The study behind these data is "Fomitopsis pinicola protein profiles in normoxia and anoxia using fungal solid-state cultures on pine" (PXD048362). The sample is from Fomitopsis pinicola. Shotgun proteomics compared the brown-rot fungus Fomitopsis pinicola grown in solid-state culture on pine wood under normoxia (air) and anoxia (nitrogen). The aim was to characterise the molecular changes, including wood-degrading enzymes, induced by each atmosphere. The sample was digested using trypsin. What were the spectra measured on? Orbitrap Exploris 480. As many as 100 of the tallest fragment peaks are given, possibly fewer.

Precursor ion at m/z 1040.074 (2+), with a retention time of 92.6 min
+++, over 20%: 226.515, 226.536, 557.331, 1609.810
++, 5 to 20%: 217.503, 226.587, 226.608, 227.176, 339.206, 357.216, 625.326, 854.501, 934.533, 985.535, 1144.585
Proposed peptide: IITAAPEIEGVMPSIPELAK
Match probability: 0.60
Measured neutral mass: 2078.133 Da
Ions assigned: 227.176 b(2); 557.331 y(5); 854.501 y(8); 985.535 y(9)